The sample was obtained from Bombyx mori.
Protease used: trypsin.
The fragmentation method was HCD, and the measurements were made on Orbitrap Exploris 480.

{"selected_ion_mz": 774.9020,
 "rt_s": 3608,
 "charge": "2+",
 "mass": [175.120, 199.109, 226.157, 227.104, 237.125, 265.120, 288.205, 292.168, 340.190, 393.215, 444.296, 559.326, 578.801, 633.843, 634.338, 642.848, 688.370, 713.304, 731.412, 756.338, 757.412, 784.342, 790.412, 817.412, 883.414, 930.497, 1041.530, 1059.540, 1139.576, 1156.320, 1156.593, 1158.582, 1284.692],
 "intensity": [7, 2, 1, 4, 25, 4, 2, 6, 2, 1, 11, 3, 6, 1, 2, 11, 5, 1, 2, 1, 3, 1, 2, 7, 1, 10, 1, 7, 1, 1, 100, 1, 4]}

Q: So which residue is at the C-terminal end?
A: Arginine, R.

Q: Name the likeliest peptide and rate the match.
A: TYKPELEEDAVVR - 0.99

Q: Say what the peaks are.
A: y1 175.12; int. PE-CO 199.11; int. KP 226.16; int. PE 227.10; a2 237.13; b2 265.12; int. YK 292.17; int. PEL 340.19; b3 393.22; y4 444.30; y5 559.33; y10^2 578.80; y11-H2O^2 633.84; y11-NH3^2 634.34; y11^2 642.85; y6 688.37; int. PELEED 713.30; y7 817.41; y8 930.50; y9-H2O 1041.53; y9 1059.54; y10-NH3 1139.58; y10 1156.59; y11 1284.69

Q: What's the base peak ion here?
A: What appears at m/z 1156.593 is y10, namely the last 10 residues (PELEEDAVVR), charge 1+.